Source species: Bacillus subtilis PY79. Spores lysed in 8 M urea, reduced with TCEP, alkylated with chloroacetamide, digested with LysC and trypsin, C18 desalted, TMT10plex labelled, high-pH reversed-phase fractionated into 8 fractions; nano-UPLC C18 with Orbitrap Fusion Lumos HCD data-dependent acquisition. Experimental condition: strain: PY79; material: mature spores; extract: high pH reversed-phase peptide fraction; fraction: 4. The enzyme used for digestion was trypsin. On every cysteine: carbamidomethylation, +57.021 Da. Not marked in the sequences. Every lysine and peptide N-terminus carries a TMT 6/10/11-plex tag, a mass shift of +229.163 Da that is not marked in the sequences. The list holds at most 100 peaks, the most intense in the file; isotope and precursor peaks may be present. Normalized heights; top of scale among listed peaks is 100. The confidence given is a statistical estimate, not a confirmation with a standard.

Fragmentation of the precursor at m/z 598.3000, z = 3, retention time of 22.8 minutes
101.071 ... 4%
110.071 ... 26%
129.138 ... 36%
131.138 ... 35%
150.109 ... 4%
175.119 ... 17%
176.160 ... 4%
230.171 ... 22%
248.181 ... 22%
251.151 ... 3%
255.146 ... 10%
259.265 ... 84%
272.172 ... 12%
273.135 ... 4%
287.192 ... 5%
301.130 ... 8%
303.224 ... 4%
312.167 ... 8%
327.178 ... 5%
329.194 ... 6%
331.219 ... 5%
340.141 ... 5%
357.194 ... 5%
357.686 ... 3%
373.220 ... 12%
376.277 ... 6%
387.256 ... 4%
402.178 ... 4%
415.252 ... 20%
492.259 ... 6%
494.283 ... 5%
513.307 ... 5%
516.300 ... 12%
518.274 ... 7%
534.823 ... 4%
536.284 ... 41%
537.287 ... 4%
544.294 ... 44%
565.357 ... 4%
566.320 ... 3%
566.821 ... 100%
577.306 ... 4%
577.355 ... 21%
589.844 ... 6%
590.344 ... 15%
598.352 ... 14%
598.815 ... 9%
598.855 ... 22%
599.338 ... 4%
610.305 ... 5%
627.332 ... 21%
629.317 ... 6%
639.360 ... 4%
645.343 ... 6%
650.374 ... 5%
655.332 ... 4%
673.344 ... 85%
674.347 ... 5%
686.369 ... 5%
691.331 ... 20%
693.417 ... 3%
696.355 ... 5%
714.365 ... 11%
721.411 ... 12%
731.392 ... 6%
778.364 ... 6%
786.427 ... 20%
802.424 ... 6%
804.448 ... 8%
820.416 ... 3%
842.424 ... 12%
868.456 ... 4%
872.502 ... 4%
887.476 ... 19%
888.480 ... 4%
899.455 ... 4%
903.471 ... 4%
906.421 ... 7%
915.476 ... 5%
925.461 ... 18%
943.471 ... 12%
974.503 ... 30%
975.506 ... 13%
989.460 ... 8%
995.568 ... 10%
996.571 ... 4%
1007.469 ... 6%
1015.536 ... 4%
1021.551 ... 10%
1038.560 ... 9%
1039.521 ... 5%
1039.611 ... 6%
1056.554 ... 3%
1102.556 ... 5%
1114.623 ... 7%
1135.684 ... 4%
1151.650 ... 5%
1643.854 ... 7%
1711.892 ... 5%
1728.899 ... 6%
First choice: GQEM[+15.9949]SQTIHYTPR, 0.99
Mods: oxidation on M4 | Formula: C73[13C]4H122N21[15N]O25S | Theoretical neutral mass: 1791.8777 Da | Precursor mass error: +0.3 ppm | Source protein: Negative regulator of genetic competence ClpC/MecB (clpC, P37571) | Position in protein: 71-83 | Species: Bacillus subtilis
Assigned peaks:
673.344,y5
544.294,b3
536.284,y4
129.138,tag reporter
131.138,tag reporter
110.071,Imm-H
230.171,cleaved tag
627.332,b4-CH4SO
691.331,b4
786.427,y6
415.252,b2
887.476,y7
175.119,y1
516.300,a3
842.424,b6-CH4SO
943.471,b7-CH4SO
373.220,y3
272.172,y2
714.365,b5-CH4SO
255.146,y2-NH3
989.460,b7-H2O
906.421,b6
518.274,y4-H2O
778.364,b5
1007.469,b7
287.192,b1
674.347,y5 iso1
101.071,Imm-Q
1015.536,y8
402.178,int HYT
387.256,a2
655.332,y5-H2O
888.480,y7 iso1
537.287,y4 iso1
1056.554,b8-CH4SO